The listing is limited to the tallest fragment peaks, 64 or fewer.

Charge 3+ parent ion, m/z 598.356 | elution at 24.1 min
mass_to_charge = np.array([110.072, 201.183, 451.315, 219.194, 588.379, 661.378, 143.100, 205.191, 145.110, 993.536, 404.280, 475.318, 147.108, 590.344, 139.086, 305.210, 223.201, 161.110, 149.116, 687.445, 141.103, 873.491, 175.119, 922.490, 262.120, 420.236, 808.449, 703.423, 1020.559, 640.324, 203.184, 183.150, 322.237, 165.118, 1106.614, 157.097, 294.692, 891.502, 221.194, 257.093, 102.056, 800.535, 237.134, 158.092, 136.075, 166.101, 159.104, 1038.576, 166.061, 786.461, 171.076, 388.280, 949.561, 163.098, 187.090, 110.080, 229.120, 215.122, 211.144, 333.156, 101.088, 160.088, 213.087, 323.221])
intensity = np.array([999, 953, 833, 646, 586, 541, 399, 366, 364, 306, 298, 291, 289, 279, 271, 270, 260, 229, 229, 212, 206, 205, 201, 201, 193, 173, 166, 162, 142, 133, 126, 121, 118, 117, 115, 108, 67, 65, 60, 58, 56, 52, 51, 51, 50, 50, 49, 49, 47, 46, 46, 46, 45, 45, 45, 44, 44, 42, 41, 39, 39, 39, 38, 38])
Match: (+304.21)-DGLAFNAIVHK(+304.21), probability 99%
Mods: an iTRAQ 8-plex tag on the N-terminus and an iTRAQ 8-plex tag on K11
Calculated monoisotopic mass: 1792.0457 Da
Matched intensity: 39%
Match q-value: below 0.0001
Observed mass: 1792.046 Da
Order not fixed by the main ion series: G2-L3
Annotated peaks:
ion	m/z
imm. H	110.072
y2++	294.692
whole tag	305.210
internal-AFN	333.156
b1	420.236
y1	451.315
y2	588.379
b3	590.344
b4	661.378
y3	687.445
y4	800.535
b5	808.449
b6	922.490
b7	993.536
b8	1106.614

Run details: Sample origin: Acanthochromis polyacanthus. The proteins were cleaved with trypsin. Tandem mass spectra were obtained on Q Exactive HF.